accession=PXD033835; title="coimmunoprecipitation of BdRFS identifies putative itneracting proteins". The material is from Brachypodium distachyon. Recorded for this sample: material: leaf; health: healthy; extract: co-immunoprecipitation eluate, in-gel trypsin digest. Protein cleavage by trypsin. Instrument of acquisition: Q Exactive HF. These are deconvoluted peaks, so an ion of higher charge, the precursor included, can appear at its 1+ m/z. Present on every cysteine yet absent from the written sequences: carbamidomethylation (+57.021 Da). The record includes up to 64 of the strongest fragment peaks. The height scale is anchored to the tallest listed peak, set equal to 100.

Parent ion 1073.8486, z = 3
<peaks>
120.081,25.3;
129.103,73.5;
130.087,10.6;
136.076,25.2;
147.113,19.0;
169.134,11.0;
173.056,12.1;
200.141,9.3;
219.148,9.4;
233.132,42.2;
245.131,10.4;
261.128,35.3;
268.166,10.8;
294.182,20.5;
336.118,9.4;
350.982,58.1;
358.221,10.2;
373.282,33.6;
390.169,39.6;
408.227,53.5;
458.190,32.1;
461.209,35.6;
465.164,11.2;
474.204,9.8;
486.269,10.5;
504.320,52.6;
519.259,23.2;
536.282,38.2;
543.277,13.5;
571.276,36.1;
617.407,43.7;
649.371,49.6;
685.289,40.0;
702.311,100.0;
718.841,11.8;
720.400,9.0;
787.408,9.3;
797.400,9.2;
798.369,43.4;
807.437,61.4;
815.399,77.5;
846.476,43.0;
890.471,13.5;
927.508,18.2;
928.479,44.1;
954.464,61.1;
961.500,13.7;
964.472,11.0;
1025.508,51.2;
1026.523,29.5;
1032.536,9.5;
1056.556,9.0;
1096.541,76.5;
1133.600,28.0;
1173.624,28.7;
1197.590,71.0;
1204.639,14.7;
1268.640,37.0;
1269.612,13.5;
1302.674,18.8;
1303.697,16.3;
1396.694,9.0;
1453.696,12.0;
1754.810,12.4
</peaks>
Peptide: M(ox)IEAKPGIAFVEYGDEGQATAAM(ox)SALQNFK
Estimated probability: 0.99
Modifications: oxidation on M1 and oxidation on M23
Chemical formula: C141H219N35O47S2
Calculated monoisotopic mass: 3218.5264 Da
Mass error: -0.8 ppm
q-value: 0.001
Measured neutral mass: 3218.524 Da
Order not fixed by the main ion series: M1-I2, K5-A9, F10-V11, G14-E16
Marked peaks: 147.113: y1 +K; 294.182: y2 +F; 408.227: y3 +N; 536.282: y4 +Q; 649.371: y5 +L; 720.400: y6 +A; 807.437: y7 +S; 954.464: y8 +M(ox); 1025.508: y9 +A; 1096.541: y10 +A; 1197.590: y11 +T; 1268.640: y12 +A; 1396.694: y13 +Q; 1453.696: y14 +G; 1754.810: y17 +GDE; 261.128: b2 +M(ox)I; 390.169: b3 +E; 461.209: b4 +A; 927.508: b9; 1173.624: b11 +FV; 1302.674: b12 +E; 129.103: y1-H2O; 130.087: y1-NH3; 519.259: y4-NH3; 890.471: y8-CH4SO; 1133.600: y11-CH4SO; 1204.639: y12-CH4SO; 718.841: y14-NH3^2; 1056.556: b10-H2O; 233.132: a2; 173.056: int(GD); 200.141: int(AK); 268.166: int(PGI); 336.118: int(YGD); 465.164: int(EYGD); 486.269: int(PGIAF); 120.081: imm. F; 136.076: imm. Y